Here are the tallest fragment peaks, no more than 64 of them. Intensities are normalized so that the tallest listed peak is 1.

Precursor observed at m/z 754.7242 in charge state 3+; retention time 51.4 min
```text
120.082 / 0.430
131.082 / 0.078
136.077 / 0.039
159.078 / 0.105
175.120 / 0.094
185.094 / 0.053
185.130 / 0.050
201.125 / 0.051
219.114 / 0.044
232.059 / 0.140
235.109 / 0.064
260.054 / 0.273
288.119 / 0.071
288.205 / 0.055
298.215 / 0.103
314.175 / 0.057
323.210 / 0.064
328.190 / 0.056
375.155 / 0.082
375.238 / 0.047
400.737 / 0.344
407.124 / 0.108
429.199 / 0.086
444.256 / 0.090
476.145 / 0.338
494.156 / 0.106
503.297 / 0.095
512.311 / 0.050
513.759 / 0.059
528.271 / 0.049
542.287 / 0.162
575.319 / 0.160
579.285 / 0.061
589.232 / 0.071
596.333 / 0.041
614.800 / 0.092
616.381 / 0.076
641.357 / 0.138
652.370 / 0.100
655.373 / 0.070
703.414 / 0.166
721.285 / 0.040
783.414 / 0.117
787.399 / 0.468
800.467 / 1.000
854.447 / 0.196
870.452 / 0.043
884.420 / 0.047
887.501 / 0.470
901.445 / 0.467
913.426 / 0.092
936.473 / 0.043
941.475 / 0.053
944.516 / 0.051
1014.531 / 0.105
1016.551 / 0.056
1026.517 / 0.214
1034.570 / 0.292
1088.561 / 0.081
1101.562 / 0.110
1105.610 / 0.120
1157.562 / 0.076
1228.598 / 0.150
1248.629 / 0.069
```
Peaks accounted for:
175.120,y1
375.238,y3
503.297,y4
616.381,y5
703.414,y6
800.467,y7
400.737,y7(2+)
887.501,y8
444.256,y8(2+)
1034.570,y9
1105.610,y10
783.414,y14(2+)
944.516,y17(2+)
159.078,b2
288.119,b3
375.155,b4
913.426,b9
1026.517,b10
513.759,b10(2+)
1157.562,b11
579.285,b11(2+)
1228.598,b12
614.800,b12(2+)
1016.551,y9-18
131.082,a2
185.094,SP internal
201.125,SL internal
219.114,AF internal
235.109,FS internal
323.210,PPK internal
652.370,PPKTDL internal
120.082,imm F
Shortlist:
#1 SAESPPKTDLMAFSPSLQLSR - 99%
Molecular formula: C98H160N26O33S
Precursor mass error: +6.4 ppm
Matched intensity: 56%
Bond coverage: 15 of 20
From protein: Protocadherin alpha-12 (PCDHA12, Q9UN75)
Protein positions: 760-780
Stretches of unproven order: S1-A2, P5-K7, T8-D9, L19-S20

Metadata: Sample origin: Homo sapiens. Fragmented using HCD.